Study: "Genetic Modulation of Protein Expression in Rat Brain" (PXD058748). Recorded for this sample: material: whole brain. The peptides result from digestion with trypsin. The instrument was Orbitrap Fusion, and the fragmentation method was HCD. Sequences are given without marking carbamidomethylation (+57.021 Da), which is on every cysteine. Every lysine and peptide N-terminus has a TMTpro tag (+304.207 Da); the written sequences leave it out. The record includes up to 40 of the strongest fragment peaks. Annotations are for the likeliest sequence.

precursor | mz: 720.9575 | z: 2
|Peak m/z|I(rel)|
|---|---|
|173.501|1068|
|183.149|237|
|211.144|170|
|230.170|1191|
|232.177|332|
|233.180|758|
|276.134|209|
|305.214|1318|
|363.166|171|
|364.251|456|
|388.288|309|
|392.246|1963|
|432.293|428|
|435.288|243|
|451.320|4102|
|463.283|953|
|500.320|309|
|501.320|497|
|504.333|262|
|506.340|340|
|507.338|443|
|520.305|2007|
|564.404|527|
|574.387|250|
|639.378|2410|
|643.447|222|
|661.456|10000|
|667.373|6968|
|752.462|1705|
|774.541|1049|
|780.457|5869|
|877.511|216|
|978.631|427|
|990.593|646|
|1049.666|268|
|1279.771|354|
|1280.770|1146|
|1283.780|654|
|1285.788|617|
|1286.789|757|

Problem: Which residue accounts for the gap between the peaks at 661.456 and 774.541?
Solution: Peak-to-peak difference 113.085; matches leucine or isoleucine (L/I), residue mass 113.084.

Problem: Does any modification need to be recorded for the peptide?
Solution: Modifications to report: none.

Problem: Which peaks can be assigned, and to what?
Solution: 183.149 (int(IP-CO)), 211.144 (int(IP)), 276.134 (int(AGF)), 305.214 (tag ion), 364.251 (a(1)), 392.246 (b(1)), 435.288 (a(2)), 451.320 (y(1)), 463.283 (b(2)), 520.305 (b(3)), 564.404 (y(2)), 639.378 (a(4)), 643.447 (y(3)-H2O), 661.456 (y(3)), 667.373 (b(4)), 752.462 (a(5)), 774.541 (y(4)), 780.457 (b(5)), 877.511 (b(6)), 978.631 (y(6)), 990.593 (b(7)), 1049.666 (y(7))

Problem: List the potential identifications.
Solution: SAGFIPIK
Estimated confidence: 99%
Other possibilities: none

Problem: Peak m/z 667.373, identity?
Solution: The peak at m/z 667.373 comes from b(4), that is, the first 4 residues (SAGF), charge 1+.

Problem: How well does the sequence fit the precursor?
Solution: The m/z calculates to 720.9571, so the error is +0.5 ppm.